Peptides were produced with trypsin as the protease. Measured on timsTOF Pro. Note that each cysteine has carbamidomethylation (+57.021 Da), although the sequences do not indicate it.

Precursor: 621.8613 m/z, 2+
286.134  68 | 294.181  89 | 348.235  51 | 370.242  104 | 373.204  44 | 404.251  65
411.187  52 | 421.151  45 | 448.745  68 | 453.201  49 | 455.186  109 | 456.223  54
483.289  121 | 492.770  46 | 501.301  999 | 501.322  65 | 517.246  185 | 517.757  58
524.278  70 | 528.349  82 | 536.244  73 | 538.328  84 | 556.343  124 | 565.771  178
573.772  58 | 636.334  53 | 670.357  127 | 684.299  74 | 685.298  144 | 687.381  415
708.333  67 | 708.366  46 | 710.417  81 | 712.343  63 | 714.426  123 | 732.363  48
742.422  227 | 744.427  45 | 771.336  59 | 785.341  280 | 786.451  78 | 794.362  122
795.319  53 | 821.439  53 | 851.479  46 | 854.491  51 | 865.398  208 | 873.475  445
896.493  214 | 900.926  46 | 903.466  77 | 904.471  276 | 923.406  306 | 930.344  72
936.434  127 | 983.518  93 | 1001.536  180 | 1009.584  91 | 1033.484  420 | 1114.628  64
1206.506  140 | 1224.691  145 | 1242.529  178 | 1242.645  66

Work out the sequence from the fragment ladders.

For precursor m/z 621.8613 and charge 2+: neutral mass 1241.708 Da.

y series read C-terminus first; origin at water plus a proton (19.018):
y? 404.251: +385.233 = an unresolved gap
y? 501.301: +97.050 = P
y? 687.381: +186.080 = W
y? 786.451: +99.070 = V
y? 873.475: +87.024 = S
y? 1001.536: +128.061 = Q
y? 1114.628: +113.092 = L/I
Gap from the last y ion to MH+: 128.09 = K

Start at 1.007 (a proton) and follow the b series from the N-terminus:
b? 370.242: +369.235 = an unresolved gap
b? 556.343: +186.101 = a gap consistent with S + V
b? 742.422: +186.079 = W
b? 896.493: +154.071 = a gap consistent with G + P
b? 1009.584: +113.091 = L/I
MH+ minus water minus the last b ion: 215.12 = a gap consistent with K + S

Joining the ladders at b 896.493 and y 404.251: 57.02 = G

That gives KLQSVWPGL<215.12>; these steps do not settle the rest. Leu and Ile weigh the same, so both are written L.

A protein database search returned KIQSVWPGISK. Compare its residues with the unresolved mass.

215.12: SK, 215.127 by calculation
Peptide mass: 1241.713 Da (calculated).

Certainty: 0.99
Ion assignments: 370.242 (b3) | 404.251 (y4) | 448.745 (b8^2) | 483.289 (y5-H2O) | 492.770 (y9-NH3^2) | 501.301 (y5) | 528.349 (a5) | 538.328 (b5-H2O) | 556.343 (b5) | 670.357 (y6-NH3) | 687.381 (y6) | 714.426 (a6) | 742.422 (b6) | 786.451 (y7) | 873.475 (y8) | 896.493 (b8) | 983.518 (y9-H2O) | 1001.536 (y9) | 1009.584 (b9) | 1114.628 (y10)